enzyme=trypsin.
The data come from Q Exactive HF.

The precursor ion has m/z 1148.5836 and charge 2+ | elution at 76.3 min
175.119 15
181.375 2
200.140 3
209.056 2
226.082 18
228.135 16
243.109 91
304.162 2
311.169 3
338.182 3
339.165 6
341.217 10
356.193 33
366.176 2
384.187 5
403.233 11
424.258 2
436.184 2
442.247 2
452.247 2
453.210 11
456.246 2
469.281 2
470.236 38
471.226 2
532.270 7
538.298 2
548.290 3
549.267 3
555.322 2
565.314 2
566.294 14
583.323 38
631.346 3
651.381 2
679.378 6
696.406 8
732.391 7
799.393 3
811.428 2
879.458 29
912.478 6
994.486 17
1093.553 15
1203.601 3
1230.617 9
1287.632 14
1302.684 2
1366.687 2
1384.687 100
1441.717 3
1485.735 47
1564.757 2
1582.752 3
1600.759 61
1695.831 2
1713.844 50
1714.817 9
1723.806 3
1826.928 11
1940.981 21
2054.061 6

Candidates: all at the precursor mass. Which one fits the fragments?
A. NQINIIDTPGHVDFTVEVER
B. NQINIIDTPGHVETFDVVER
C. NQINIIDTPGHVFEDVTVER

Option: A; peptide: NQINIIDTPGHVDFTVEVER. Compare the matched b and y ions: 27 for A, 23 for B and 23 for C.

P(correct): 0.99
Assigned peaks:
175.12,y1
304.16,y2
403.23,y3
532.27,y4
631.35,y5
732.39,y6
879.46,y7
994.49,y8
1093.55,y9
1230.62,y10
1287.63,y11
1384.69,y12
1485.74,y13
1600.76,y14
1713.84,y15
1826.93,y16
1940.98,y17
2054.06,y18
243.11,b2
356.19,b3
470.24,b4
583.32,b5
696.41,b6
811.43,b7
912.48,b8
1203.60,b11
1302.68,b12
1366.69,y12-18
1582.75,y14-18
1695.83,y15-18
226.08,b2-17
338.18,b3-18
339.17,b3-17
453.21,b4-17
565.31,b5-18
566.29,b5-17
679.38,b6-17
555.32,a5
200.14,internal IN-28
228.14,internal IN
341.22,internal INI
456.25,internal NIID
469.28,internal QINI